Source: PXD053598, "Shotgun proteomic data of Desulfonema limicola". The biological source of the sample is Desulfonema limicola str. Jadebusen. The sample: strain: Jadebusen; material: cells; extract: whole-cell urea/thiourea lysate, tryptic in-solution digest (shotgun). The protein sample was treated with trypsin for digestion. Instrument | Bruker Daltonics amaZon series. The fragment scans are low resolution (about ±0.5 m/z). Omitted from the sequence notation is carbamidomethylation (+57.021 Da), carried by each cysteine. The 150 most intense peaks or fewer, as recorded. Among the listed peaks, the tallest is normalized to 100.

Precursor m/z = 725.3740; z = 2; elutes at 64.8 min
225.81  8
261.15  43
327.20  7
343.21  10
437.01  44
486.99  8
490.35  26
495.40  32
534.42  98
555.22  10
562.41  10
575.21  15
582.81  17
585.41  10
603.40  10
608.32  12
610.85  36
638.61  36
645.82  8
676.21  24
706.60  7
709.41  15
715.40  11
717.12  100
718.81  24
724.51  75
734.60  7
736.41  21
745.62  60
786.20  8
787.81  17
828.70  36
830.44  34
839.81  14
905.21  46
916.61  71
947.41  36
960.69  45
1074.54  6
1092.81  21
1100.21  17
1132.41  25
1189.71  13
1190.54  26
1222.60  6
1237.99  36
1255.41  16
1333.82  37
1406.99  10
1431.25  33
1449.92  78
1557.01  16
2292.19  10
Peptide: FRDDTVILNDNK - 99%
Mods: none
Elemental formula: C62H100N18O22
Calculated monoisotopic mass: 1448.7260 Da
Explained intensity: 26%
Source protein: Branched-chain-amino-acid aminotransferase (ilvE2, A0A975GKB3)
Position in protein: 313-324
Protein's organism: Desulfonema limicola
Precursor neutral mass: 1448.733 Da
Stretches of unproven order: F1-D4, T5-V6, N11-K12
Assignments:
y2	261.15
y4	490.35
b4	534.42
y5-H2O	585.41
y5	603.40
a6	706.60
b6	734.60
b7-NH3	830.44
y8	916.61
b8	960.69
b9	1074.54
b10	1189.71